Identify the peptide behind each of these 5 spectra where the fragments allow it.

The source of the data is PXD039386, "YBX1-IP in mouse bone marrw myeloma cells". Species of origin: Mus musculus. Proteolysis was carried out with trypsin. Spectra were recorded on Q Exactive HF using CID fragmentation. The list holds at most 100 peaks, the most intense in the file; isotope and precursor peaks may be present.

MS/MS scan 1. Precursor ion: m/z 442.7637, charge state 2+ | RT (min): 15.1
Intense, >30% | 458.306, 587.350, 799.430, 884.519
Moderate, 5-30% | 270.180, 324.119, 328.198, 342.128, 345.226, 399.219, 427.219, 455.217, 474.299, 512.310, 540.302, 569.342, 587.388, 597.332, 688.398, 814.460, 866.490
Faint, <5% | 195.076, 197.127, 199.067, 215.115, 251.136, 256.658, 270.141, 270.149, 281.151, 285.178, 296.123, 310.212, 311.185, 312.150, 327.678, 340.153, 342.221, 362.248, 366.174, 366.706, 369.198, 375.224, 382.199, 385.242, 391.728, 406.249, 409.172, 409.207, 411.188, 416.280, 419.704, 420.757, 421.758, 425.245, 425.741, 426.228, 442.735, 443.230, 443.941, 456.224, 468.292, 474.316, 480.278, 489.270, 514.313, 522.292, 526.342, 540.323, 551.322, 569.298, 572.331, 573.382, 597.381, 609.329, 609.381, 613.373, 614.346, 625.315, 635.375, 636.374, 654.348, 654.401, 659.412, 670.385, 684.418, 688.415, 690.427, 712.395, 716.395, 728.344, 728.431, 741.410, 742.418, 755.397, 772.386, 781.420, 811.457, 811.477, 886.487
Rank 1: no peptide assigned

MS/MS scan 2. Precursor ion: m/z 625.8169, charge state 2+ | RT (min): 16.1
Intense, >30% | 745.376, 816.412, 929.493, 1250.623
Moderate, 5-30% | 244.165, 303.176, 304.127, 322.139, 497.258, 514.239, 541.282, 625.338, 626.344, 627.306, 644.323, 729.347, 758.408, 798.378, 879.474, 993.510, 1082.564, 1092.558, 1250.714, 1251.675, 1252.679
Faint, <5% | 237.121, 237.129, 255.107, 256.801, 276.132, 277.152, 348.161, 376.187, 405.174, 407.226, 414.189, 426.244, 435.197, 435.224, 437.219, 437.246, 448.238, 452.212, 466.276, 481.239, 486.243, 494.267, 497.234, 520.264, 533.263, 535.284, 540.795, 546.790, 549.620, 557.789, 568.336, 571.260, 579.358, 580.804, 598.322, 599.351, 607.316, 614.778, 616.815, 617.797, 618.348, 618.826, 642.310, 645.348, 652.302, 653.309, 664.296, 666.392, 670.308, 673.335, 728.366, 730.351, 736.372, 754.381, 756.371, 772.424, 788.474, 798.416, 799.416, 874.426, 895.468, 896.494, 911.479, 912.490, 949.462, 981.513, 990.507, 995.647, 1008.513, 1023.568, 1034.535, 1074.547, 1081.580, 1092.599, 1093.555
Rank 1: GTYLATFH[Carbamidomethyl]QR
How sure: very likely, 90%
Runners-up: none
Annotation: 816.412 (y6), 745.376 (y5), 929.493 (y7), 1250.623 (prec), 644.323 (y4), 1092.558 (y8), 304.127 (b3-H2O), 497.258 (y3), 303.176 (y2), 322.139 (b3), 514.239 (int ATFH[Carbamidomethyl]), 1074.547 (y8-H2O), 736.372 (b7-H2O), 911.479 (y7-H2O), 616.815 (prec-H2O²⁺), 435.224 (b4), 546.790 (y8²⁺), 571.260 (int TFH[Carbamidomethyl]Q), 1093.555 (y8 iso1), 407.226 (a4), 754.381 (b7), 607.316 (b6)

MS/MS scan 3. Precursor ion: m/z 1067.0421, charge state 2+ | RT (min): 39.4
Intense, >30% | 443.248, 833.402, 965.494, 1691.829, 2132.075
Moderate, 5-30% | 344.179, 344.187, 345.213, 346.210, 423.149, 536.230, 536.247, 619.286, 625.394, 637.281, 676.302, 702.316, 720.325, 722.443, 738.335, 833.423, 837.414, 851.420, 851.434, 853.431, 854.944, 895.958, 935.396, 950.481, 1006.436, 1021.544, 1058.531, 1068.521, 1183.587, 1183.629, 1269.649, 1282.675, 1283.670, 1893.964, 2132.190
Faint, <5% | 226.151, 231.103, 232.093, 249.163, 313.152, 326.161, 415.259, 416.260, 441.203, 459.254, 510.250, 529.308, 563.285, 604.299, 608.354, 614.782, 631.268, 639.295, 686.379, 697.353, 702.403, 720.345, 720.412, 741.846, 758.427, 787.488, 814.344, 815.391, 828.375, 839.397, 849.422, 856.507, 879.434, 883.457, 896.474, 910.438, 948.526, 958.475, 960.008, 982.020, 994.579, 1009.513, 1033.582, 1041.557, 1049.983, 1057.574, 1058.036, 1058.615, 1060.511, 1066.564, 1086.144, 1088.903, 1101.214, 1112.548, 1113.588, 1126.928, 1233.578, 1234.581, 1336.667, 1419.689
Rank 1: [Carbamidomethyl]-YSDLTTLVAFPSSSVYPTK
How sure: likely, 75%
Runners-up: none
Annotation: 833.402 (b7-H2O), 965.494 (y9), 720.325 (b6-H2O), 950.481 (b8), 1183.587 (y11), 536.230 (b4), 637.281 (b5), 851.420 (b7), 1283.670 (y12 iso1), 1282.675 (y12), 345.213 (y3), 423.149 (b3), 738.335 (b6), 1058.531 (prec-NH3²⁺), 1058.036 (prec-H2O²⁺), 1112.548 (y10)

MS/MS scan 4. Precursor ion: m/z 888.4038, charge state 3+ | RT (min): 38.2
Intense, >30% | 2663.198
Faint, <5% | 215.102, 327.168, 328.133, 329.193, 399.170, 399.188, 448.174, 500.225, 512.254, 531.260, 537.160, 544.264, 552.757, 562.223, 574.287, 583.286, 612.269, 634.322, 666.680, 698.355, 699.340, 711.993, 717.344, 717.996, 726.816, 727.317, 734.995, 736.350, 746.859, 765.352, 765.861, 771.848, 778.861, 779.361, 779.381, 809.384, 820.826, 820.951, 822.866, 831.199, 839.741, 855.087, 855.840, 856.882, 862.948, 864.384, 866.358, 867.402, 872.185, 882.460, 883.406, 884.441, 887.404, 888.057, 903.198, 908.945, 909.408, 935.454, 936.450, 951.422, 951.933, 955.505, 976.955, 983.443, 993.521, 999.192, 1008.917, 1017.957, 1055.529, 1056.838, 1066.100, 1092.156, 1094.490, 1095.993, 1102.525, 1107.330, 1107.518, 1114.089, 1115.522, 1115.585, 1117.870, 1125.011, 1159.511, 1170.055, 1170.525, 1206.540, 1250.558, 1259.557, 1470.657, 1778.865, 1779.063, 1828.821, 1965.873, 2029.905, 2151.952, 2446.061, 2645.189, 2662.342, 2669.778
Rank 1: C[Pyro-carbamidomethyl]ALALWHTWAPEHSEQEWTEAK
How sure: long shot, 35%
Runners-up: none
Annotation: 2663.198 (prec), 1470.657 (y12), 512.254 (b5), 2151.952 (y17), 1965.873 (y16), 1828.821 (y15), 399.170 (b4), 2446.061 (b20), 864.384 (y14²⁺), 779.361 (y19³⁺), 983.443 (y16²⁺), 2029.905 (b17), 328.133 (b3), 778.861 (b13²⁺), 726.816 (y12-H2O²⁺), 727.317 (y12-H2O²⁺ iso1), 634.322 (y5), 552.757 (b9-H2O²⁺)

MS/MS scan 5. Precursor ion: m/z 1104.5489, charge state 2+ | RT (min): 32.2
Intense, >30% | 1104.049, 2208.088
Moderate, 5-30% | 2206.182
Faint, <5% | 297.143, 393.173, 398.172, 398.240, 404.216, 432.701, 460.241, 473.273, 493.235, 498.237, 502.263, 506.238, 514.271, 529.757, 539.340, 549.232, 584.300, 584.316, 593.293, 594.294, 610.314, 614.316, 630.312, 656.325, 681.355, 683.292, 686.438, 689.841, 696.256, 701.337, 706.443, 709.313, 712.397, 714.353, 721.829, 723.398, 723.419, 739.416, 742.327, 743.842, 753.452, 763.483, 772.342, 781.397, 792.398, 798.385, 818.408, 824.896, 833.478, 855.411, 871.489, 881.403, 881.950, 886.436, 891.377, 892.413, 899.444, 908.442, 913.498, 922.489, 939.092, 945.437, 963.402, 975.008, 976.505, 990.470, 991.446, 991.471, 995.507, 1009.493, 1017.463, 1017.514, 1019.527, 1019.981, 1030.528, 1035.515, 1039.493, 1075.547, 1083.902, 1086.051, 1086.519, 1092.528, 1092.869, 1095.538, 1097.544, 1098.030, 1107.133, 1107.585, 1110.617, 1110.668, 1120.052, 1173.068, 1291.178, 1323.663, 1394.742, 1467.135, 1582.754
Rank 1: K[Carbamidomethyl]SDLEANAEALTQETDFLR
How sure: long shot, 15%
Runners-up: KSDLE[Carbamidomethyl]ANAEALTQETDFLR (long shot, 10%); KSD[Carbamidomethyl]LEANAEALTQETDFLR (long shot, 5%)
Annotation under the best match: 2208.088 (prec), 1086.519 (b10), 701.337 (b6), 886.436 (b8), 630.312 (b5), 1009.493 (y8), 908.442 (y7), 1095.538 (prec-H2O²⁺)